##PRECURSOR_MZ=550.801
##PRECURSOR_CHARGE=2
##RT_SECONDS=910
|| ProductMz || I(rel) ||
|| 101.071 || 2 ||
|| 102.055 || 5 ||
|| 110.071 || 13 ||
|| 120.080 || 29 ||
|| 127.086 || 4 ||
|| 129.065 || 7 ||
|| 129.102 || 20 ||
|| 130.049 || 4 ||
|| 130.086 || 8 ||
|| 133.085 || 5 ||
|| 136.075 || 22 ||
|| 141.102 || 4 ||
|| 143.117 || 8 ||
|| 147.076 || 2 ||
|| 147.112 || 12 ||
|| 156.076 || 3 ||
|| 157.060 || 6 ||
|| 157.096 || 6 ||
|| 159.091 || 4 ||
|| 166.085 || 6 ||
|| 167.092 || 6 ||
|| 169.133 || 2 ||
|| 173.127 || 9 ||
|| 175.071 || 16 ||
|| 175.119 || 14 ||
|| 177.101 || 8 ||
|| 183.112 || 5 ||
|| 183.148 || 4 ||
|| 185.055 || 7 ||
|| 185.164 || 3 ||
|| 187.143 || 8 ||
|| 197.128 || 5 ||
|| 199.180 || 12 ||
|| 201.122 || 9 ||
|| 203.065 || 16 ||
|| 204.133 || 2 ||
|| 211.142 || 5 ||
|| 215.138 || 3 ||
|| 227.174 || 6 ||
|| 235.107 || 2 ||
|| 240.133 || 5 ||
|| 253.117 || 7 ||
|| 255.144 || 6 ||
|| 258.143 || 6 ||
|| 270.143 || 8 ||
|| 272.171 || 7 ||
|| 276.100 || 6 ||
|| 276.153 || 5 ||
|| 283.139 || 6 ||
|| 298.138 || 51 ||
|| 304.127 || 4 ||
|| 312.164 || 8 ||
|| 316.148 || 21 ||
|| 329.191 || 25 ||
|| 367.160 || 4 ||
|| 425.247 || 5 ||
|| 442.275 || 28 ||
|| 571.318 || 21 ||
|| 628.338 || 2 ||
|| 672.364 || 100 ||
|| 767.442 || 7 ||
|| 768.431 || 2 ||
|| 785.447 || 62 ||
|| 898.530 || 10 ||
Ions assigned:
imm(E)	102.055
SL-CO internal	173.127
a2	175.071
y1	175.119
SL-H2O internal	183.112
b2-H2O	185.055
LT-CO internal	187.143
LT-H2O internal	197.128
LL-CO internal	199.180
SL internal	201.122
b2	203.065
LT internal	215.138
LL internal	227.174
y2-NH3	255.144
y2	272.171
b3-H2O	298.138
y3-NH3	312.164
b3	316.148
y3	329.191
y4-NH3	425.247
y4	442.275
y5	571.318
y6	672.364
y7-H2O	767.442
y7	785.447
y8	898.530
Matches:
1) DSLLTEIGPR, very high
PTMs: none | Cleavages seen: 8 of 9 | From protein: Ribosome biogenesis protein BRX1 homolog (bxdc2, Q54JN0) | Taxon: Dictyostelium discoideum

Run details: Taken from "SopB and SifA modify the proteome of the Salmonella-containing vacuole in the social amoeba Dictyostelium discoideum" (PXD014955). Species listed for the study: Dictyostelium discoideum and Salmonella enterica subsp. enterica serovar Typhimurium str. 14028S. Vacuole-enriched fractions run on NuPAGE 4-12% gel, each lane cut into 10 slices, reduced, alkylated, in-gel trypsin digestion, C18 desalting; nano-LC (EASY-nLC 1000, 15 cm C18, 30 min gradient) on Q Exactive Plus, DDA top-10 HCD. Conditions of this sample: fraction: gel slice 6. The digestion used trypsin. Method used for fragmentation: HCD.